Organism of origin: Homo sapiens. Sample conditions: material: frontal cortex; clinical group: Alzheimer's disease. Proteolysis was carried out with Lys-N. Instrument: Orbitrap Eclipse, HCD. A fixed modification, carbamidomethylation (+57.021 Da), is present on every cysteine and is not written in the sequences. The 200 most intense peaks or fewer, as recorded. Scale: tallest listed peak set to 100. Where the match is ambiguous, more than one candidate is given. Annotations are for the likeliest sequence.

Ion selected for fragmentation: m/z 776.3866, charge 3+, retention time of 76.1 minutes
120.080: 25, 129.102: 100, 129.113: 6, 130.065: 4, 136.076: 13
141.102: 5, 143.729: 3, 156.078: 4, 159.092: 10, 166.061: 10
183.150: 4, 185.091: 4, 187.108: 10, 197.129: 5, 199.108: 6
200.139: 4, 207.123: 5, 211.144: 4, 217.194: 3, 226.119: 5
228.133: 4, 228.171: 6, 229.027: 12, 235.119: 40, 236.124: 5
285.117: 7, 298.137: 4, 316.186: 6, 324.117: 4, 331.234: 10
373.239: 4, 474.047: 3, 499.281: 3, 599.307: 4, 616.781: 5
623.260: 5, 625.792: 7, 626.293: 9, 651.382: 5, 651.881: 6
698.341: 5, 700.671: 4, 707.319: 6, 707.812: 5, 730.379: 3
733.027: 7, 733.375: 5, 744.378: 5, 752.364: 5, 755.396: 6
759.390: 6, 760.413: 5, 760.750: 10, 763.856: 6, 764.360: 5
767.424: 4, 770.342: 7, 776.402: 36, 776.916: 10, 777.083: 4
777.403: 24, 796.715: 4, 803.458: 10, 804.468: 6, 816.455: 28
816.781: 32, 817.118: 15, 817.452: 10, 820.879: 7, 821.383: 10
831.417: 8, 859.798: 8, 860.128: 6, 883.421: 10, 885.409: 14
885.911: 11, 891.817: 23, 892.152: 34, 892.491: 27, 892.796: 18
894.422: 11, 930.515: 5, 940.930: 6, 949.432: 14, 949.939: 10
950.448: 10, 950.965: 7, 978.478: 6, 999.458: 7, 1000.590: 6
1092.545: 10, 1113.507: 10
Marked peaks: 331.234 y3 +KAI; 235.119 b2 +PH; 623.260 b5 +LCD; 770.342 b6 +F; 883.421 b7 +I; 1113.507 b9 +ET; 625.792 b10++ +H; 707.319 b11++ +Y; 763.856 b12++ +L; 820.879 b13++ +N; 885.409 b14++ +E; 949.432 b15++ +Q; 599.307 y10-NH3++; 616.781 b10-H2O++; 940.930 b15-NH3++; 207.123 a2; 120.080 immonium F; 136.076 immonium Y; 236.124 b2 isotope; 626.293 b10++ isotope; 764.360 b12++ isotope; 821.383 b13++ isotope; 885.911 b14++ isotope; 949.939 b15++ isotope; 950.448 b15++ 2nd isotope
Top hit: PHLCDFIETHYLNEQVKAI (99%)
PTMs: only the fixed ones
Chemical formula: C105H159N27O31S
Monoisotopic mass: 2326.1416 Da
Matched intensity: 27%
Backbone bonds with an ion: 12 of 18
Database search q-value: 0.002
Protein match: Ferritin heavy chain (FTH1, P02794)
Protein positions: 128-146
Organism: Homo sapiens
Measured neutral mass: 2326.138 Da
Termini: one end was not made by the enzyme